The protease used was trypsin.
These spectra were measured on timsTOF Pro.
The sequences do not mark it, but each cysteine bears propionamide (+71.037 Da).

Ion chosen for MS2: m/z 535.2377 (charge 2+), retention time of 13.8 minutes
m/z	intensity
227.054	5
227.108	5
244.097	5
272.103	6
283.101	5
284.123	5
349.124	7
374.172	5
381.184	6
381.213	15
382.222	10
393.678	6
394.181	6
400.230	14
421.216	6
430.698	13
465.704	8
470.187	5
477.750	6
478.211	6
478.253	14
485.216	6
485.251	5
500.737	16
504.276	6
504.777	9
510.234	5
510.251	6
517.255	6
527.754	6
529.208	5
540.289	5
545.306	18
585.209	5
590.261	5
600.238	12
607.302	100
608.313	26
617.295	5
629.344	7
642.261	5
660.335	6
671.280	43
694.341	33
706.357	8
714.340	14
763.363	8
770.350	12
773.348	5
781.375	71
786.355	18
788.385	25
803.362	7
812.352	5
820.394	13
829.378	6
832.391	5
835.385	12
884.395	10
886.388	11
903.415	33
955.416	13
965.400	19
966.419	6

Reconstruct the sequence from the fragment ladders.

Charge 2+ and m/z 535.2377 put the neutral mass of the precursor at 1068.461 Da.

y ladder, starting at 19.018 for water plus a proton, read from the C-terminus:
y 381.213: +362.195 = a gap (residues unknown)
y 510.251: +129.038 = E
y 607.302: +97.051 = P
y 694.341: +87.039 = S
y 781.375: +87.034 = S
y 955.416: +174.041 = C(+71.04)
From the last y ion to the whole peptide (MH+): 114.05 = N

Reading, N- to C-terminus: NCSSPE[362.195] (unresolved stretches are given as masses).

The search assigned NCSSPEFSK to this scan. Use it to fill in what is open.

Gap 362.195 -> FSK (362.195)
Calculated mass 1068.455 Da; observed 1068.461 Da.

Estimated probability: 99%
Labelled peaks: 374.17 PEF internal | 381.21 y3 | 478.21 y8^2+ | 510.25 y4 | 607.30 y5 | 694.34 y6 | 763.36 y7-H2O | 781.38 y7 | 955.42 y8